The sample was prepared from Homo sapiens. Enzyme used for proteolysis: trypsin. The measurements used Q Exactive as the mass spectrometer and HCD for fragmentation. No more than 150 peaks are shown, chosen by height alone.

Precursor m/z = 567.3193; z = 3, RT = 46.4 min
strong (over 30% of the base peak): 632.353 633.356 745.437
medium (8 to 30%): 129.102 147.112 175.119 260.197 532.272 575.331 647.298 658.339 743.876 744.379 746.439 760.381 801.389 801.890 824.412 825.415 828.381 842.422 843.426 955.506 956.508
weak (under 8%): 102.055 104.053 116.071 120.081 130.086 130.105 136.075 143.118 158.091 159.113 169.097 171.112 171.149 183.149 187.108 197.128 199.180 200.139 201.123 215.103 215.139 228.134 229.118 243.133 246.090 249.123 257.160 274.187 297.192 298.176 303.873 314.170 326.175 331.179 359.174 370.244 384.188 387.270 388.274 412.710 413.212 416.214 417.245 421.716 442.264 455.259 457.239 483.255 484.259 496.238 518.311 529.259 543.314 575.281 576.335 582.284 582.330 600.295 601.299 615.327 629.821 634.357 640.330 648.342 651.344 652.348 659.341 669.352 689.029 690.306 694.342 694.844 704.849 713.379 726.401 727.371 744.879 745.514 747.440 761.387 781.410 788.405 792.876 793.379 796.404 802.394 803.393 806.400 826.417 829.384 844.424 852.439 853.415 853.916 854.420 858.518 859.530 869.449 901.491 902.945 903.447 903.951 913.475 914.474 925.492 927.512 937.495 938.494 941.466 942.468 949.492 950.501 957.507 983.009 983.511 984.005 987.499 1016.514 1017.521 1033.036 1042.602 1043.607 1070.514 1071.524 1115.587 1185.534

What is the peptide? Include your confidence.
LEAKTDPSILGGMIVR - almost certain, 99%

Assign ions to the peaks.
175.119 (y1), 274.187 (y2), 387.270 (y3), 518.311 (y4), 575.331 (y5), 632.353 (y6), 745.437 (y7), 858.518 (y8), 1042.602 (y10), 243.133 (b2), 314.170 (b3), 442.264 (b4), 543.314 (b5), 658.339 (b6), 842.422 (b8), 421.716 (b8++), 955.506 (b9), 158.091 (y1-NH3), 257.160 (y2-NH3), 370.244 (y3-NH3), 615.327 (y6-NH3), 640.330 (b6-H2O), 824.412 (b8-H2O), 412.710 (b8-H2O++), 937.495 (b9-H2O), 648.342 (b13-H2O++), 215.139 (a2), 927.512 (a9), 143.118 (internal-LG-CO), 171.112 (internal-LG), 200.139 (internal-AK), 201.123 (internal-SI), 228.134 (internal-LGG), 246.090 (internal-GGM), 298.176 (internal-PSI), 359.174 (internal-LGGM), 416.214 (internal-AKTD), 102.055 (imm. E), 104.053 (imm. M), 388.274 (y3 isotope), 413.212 (b8-H2O++ isotope), 576.335 (y5 isotope), 633.356 (y6 isotope), 634.357 (y6 2nd isotope), 659.341 (b6 isotope), 746.439 (y7 isotope), 747.440 (y7 2nd isotope), 825.415 (b8-H2O isotope), 826.417 (b8-H2O 2nd isotope), 843.426 (b8 isotope), 844.424 (b8 2nd isotope), 938.494 (b9-H2O isotope), 956.508 (b9 isotope), 957.507 (b9 2nd isotope), 1043.607 (y10 isotope)

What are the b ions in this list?
b2, b3, b4, b5, b6, b8 and b9.

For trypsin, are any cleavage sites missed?
It contains 1, located after K4.